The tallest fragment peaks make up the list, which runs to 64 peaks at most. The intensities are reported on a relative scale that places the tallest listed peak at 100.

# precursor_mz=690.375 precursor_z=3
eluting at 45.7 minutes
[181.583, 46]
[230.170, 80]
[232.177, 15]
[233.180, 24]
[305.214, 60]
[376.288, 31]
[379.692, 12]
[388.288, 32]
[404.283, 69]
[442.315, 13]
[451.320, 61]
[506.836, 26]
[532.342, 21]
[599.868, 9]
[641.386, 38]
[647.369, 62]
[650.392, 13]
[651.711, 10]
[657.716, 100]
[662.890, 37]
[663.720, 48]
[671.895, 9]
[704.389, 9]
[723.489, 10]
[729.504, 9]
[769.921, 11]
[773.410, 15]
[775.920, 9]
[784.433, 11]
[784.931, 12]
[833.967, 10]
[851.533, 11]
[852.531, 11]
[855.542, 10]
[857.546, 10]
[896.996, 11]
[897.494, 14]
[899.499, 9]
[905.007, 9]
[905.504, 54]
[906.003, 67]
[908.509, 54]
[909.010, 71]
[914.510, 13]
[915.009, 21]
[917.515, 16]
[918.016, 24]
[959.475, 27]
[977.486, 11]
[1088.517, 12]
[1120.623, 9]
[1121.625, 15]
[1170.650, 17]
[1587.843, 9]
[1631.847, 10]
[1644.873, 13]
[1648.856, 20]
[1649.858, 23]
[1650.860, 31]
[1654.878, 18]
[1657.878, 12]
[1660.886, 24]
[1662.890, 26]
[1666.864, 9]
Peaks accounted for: y1+ +K(+304.21) 451.320, y2++ +K(+304.21) 442.315, y3++ +E 506.836, y5++ +AD 599.868, b1+ +(+304.21)-V 404.283, b2+ +Q 532.342, b3+ +D 647.369, b4+ +G 704.389, y7-H3PO4++ 662.890, y9-H3PO4++ 784.433, b5-H3PO4+ 773.410, b7-H3PO4+ 959.475, b8-H3PO4+ 1088.517, a1+ 376.288, precursor-H3PO4+++ 657.716, tag ion 305.214, y9-H3PO4++ isotope 784.931
Sequence: (+304.21)-VQDGS(+79.97)ADEK(+304.21)K(+304.21)
Certainty: secure
Mods: a TMTpro tag on the N-terminus, phosphorylation on S5, a TMTpro tag on K9 and a TMTpro tag on K10 | Molecular formula: C67[13C]21H149N16[15N]6O31P | Monoisotopic mass: 2068.1023 Da | Explained intensity: 36% | Backbone bonds with an ion: 8 of 9 | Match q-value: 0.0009 | Taxon: Plasmodium falciparum | Precursor neutral mass: 2068.103 Da | Residues the ladder does not order: A6-D7

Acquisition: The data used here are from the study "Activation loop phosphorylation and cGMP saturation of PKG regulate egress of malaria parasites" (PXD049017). Species sampled: Plasmodium falciparum 3D7. Recorded for this sample: strain: 3D7; material: schizonts; treatment: compound 2 for 2 h then washout for 15 min; extract: phosphopeptides (SMOAC TiO2 and Fe-NTA), high pH reversed-phase fraction; tmt mix: PKG-GFP control, pkg T695A and pkg T695E lines (rapamycin treated), 3 biological x 2 technical replicates; fraction: 4. The sample was digested using trypsin. MS instrument: Orbitrap Eclipse | fragmentation: HCD.